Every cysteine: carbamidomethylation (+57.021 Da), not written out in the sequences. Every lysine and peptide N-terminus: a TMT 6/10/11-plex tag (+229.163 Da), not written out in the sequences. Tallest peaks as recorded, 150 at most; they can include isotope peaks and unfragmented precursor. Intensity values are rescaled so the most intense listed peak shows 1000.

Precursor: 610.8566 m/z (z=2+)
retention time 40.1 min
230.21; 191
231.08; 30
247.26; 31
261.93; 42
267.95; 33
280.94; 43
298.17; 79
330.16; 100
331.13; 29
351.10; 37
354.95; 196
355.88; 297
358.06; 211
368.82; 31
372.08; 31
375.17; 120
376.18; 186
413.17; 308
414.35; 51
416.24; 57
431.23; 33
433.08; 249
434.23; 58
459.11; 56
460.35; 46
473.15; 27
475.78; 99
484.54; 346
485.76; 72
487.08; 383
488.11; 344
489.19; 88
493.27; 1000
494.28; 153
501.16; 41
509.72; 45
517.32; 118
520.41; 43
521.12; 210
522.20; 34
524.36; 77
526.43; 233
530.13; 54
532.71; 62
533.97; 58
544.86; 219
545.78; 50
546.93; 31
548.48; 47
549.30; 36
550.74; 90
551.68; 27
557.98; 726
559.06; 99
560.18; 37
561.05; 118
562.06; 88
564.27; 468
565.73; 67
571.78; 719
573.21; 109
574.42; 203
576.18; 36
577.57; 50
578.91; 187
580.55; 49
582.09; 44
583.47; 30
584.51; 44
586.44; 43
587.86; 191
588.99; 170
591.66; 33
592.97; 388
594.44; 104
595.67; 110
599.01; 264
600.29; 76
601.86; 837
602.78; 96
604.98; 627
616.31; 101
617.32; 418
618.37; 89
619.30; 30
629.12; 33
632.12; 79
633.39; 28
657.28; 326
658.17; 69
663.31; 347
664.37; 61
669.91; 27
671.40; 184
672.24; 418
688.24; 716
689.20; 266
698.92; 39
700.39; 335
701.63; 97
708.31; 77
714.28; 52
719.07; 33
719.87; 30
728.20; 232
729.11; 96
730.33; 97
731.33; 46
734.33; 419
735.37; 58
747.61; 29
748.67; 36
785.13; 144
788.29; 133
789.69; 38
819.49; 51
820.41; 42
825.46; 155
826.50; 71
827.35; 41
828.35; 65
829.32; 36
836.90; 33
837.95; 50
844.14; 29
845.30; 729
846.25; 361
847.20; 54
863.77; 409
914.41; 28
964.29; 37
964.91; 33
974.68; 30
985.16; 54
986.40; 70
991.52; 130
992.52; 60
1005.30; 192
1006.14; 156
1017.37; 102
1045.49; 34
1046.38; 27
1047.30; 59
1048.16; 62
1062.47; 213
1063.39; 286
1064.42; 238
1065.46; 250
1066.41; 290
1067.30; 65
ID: QEAVMGK (prob. 99%)
Modifications: only the fixed ones
Precursor error: -1.1 ppm
Bonds covered: 6 of 6
Residues whose order the peaks leave open: none
Peak annotations: 376.18 -> y1 | 433.08 -> y2 | 564.27 -> y3 | 663.31 -> y4 | 734.33 -> y5 | 358.06 -> b1 | 487.08 -> b2 | 657.28 -> b4 | 788.29 -> b5 | 845.30 -> b6 | 828.35 -> b6-NH3 | 330.16 -> a1 | 601.86 -> prec-H2O++ | 434.23 -> y2 iso1 | 658.17 -> b4 iso1 | 664.37 -> y4 iso1 | 735.37 -> y5 iso1 | 829.32 -> b6-NH3 iso1 | 846.25 -> b6 iso1

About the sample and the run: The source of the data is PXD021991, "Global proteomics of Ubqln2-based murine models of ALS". Organisms in this study: Homo sapiens and Mus musculus. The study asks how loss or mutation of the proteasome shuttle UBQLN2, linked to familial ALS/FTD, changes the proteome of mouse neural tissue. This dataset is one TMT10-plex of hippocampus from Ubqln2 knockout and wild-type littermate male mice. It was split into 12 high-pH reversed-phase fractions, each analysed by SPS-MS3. Experimental condition: material: hippocampus; tmt channels: Ubqln2 knockout and wild type littermates mixed; method: TMT10-plex SPS-MS3, Orbitrap Fusion; fraction: 5. Protease for the digest: trypsin. Fragmentation was carried out by CID. Fragments were measured at unit resolution, so match them within 0.5 m/z.